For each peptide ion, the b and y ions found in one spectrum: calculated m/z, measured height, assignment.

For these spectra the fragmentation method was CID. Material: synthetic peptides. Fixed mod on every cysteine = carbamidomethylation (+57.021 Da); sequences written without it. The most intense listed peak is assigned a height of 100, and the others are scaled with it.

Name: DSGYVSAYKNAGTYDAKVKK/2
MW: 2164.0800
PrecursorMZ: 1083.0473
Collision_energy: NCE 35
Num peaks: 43
374.276 4 y3
423.151 6 b4
502.371 3 y4
522.219 6 b5
543.249 1 b10^2
573.408 31 y5
597.828 1 y11^2
609.251 3 b6
657.802 1 b13^2
661.875 1 y12^2
680.289 7 b7
688.435 5 y6
739.333 1 b14^2
743.407 2 y13^2
778.925 4 y14^2
796.847 1 b15^2
822.441 20 y15^2
843.352 11 b8
851.499 4 y7
871.975 13 y16^2
945.947 53 b18^2
952.546 19 y8
953.507 11 y17^2
971.447 7 b9
982.018 12 y18^2
1009.568 57 y9
1009.995 57 b19^2
1025.534 100 y19^2
1085.490 1 b10
1156.527 8 b11
1194.648 38 y11
1213.548 3 b12
1314.596 2 b13
1322.743 23 y12
1477.659 6 b14
1485.806 21 y13
1556.843 7 y14
1592.686 33 b15
1643.875 14 y15
1663.724 3 b16
1742.944 2 y16
1791.818 8 b17
1890.887 4 b18

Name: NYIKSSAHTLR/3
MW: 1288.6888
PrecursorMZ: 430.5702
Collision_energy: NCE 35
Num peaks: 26
175.119 5 y1
195.129 1 y3^2
263.658 11 y4^2
278.114 13 b2
288.203 4 y2
299.177 2 y5^2
342.693 6 y6^2
347.182 2 b6^2
382.701 2 b7^2
386.209 34 y7^2
389.251 25 y3
391.198 11 b3
450.257 34 y8^2
451.230 8 b8^2
506.799 100 y9^2
519.293 1 b4
526.310 8 y4
558.296 3 b10^2
588.330 15 y10^2
597.347 5 y5
606.325 2 b5
684.379 3 y6
693.357 1 b6
764.394 3 b7
771.411 11 y7
899.506 1 y8

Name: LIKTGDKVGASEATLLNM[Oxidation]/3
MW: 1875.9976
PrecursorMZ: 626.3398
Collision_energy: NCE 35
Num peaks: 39
178.139 1 b3^2
227.175 1 b2
257.173 1 b5^2
280.096 13 y2
355.270 1 b3
393.180 6 y3
428.269 1 b8^2
456.318 1 b4
456.779 1 b9^2
492.298 1 b10^2
506.264 2 y4
513.340 1 b5
535.814 1 b11^2
600.335 3 b12^2
607.312 2 y5
628.366 1 b6
635.854 2 b13^2
678.349 1 y6
686.378 7 b14^2
711.351 1 y14^2
742.920 25 b15^2
756.461 1 b7
761.875 1 y15^2
799.462 100 b16^2
825.922 1 y16^2
855.530 10 b8
856.483 75 b17^2
882.464 1 y17^2
894.424 1 y8
912.551 1 b9
965.461 1 y9
983.588 1 b10
1022.482 1 y10
1070.620 1 b11
1121.551 1 y11
1199.663 1 b12
1270.700 1 b13
1371.748 1 b14
1484.832 1 b15

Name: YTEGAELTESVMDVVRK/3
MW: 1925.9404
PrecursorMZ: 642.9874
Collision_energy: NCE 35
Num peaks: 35
251.179 1 y4^2
265.118 16 b2
303.214 1 y2
308.692 1 y5^2
374.213 1 y6^2
394.161 2 b3
402.282 1 y3
451.182 1 b4
467.263 2 y8^2
501.351 3 y4
522.219 2 b5
531.784 1 y9^2
582.308 7 y10^2
616.378 3 y5
638.850 1 y11^2
651.262 1 b6
703.371 24 y12^2
738.890 14 y13^2
747.418 3 y6
764.346 1 b7
767.401 100 y14^2
846.487 1 y7
865.394 1 b8
882.446 49 y16^2
890.925 1 b16^2
933.519 1 y8
994.436 1 b9
1062.561 1 y9
1081.468 1 b10
1163.609 1 y10
1180.537 1 b11
1276.693 1 y11
1311.577 1 b12
1405.736 1 y12
1426.604 1 b13

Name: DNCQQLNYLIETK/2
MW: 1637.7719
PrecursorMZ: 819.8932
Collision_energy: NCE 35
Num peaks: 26
230.077 1 b2
248.160 16 y2
377.203 66 y3
390.108 13 b3
490.287 76 y4
497.284 2 y8^2
518.166 14 b4
561.314 2 y9^2
603.371 59 y5
625.343 6 y10^2
646.225 22 b5
705.358 91 y11^2
759.309 43 b6
762.380 44 y12^2
766.435 53 y6
873.352 19 b7
880.477 100 y7
993.562 87 y8
1036.415 30 b8
1121.620 76 y9
1149.499 43 b9
1249.679 36 y10
1262.583 69 b10
1391.626 33 b11
1409.709 10 y11
1492.674 13 b12

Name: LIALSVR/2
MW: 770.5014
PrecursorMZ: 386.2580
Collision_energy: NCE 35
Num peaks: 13
175.119 2 y1
227.175 35 b2
273.174 1 y5^2
274.187 5 y2
298.213 12 b3
329.716 1 y6^2
361.219 18 y3
411.297 6 b4
474.303 10 y4
498.329 3 b5
545.341 100 y5
597.397 1 b6
658.425 2 y6

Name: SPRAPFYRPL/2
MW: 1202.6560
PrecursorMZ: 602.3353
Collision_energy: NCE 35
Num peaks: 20
185.092 1 b2
229.155 11 y2
255.145 2 b5^2
341.193 11 b3
385.256 2 y3
410.211 3 b7^2
412.230 7 b4
432.242 2 y7^2
488.262 100 b8^2
509.283 2 b5
510.293 23 y8^2
536.788 21 b9^2
548.319 4 y4
656.352 7 b6
695.388 2 y5
792.440 35 y6
819.415 14 b7
863.477 25 y7
975.516 2 b8
1019.578 1 y8

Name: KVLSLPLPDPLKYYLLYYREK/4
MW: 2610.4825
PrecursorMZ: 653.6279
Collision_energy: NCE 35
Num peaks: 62
199.111 1 y4^3
228.171 1 b2
271.189 1 b5^2
276.155 1 y2
291.161 1 y6^3
298.164 2 y4^2
319.715 6 b6^2
328.855 1 y7^3
341.255 3 b3
376.257 2 b7^2
379.695 2 y5^2
383.210 3 y8^3
428.287 2 b4
432.257 1 y3
436.237 3 y6^2
480.262 2 y10^3
482.297 1 b9^2
492.779 3 y7^2
541.371 26 b5
543.320 5 b14^3
550.308 61 y12^3
574.311 6 y8^2
587.366 8 b11^2
588.650 5 y13^3
595.320 9 y4
618.709 12 b16^3
621.001 71 y14^3
638.424 11 b6
719.890 3 y10^2
727.418 3 b18^3
728.742 8 y17^3
732.945 3 b13^2
751.508 21 b7
757.752 6 y18^3
758.383 14 y5
776.432 5 y11^2
779.452 4 b19^3
795.447 15 y19^3
814.477 5 b14^2
822.466 7 b20^3
824.958 24 y12^2
828.470 13 y20^3
848.560 4 b8
871.019 6 b15^2
871.467 9 y6
882.472 12 y13^2
930.998 100 y14^2
963.587 16 b9
984.551 1 y7
987.540 3 y15^2
1009.092 1 b17^2
1036.067 26 y16^2
1060.640 1 b10
1090.624 1 b18^2
1092.609 1 y17^2
1136.125 3 y18^2
1147.615 1 y8
1168.674 1 b19^2
1192.667 1 y19^2
1301.819 1 b12
1310.678 1 y9
1648.910 1 y12

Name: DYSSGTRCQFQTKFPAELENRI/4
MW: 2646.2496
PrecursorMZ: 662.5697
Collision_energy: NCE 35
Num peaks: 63
266.148 1 y4^2
279.098 37 b2
288.203 3 y2
322.690 19 y5^2
366.130 13 b3
384.170 2 b7^2
387.211 5 y6^2
402.246 28 y3
406.228 1 y10^3
453.162 4 b4
464.185 3 b8^2
471.256 12 y8^2
482.596 4 y12^3
510.183 8 b5
520.568 3 b13^3
528.214 7 b9^2
531.289 71 y4
531.619 71 y13^3
544.790 6 y9^2
569.591 4 b14^3
574.305 5 y14^3
601.748 29 b10^2
601.942 29 b15^3
608.838 11 y10^2
611.231 6 b6
627.649 9 y15^3
644.373 65 y5
659.362 1 y11^2
665.778 2 b11^2
706.330 37 b18^3
713.365 17 y17^3
716.302 9 b12^2
723.391 55 y12^2
732.372 100 y18^3
749.344 19 b19^3
761.383 77 y19^3
767.332 10 b7
773.415 42 y6
780.349 7 b13^2
787.359 5 b20^3
796.925 36 y13^2
839.392 35 b21^3
844.452 22 y7
844.748 22 y21^3
853.883 22 b14^2
902.410 4 b15^2
927.362 9 b8
937.928 32 b16^2
940.970 3 y15^2
941.505 17 y8
1002.449 74 b17^2
1019.020 1 y16^2
1055.421 4 b9
1058.991 8 b18^2
1069.544 1 y17^2
1088.573 4 y9
1123.513 1 b19^2
1141.571 1 y19^2
1180.534 1 b20^2
1202.490 2 b10
1216.668 1 y10
1330.548 1 b11
1431.596 1 b12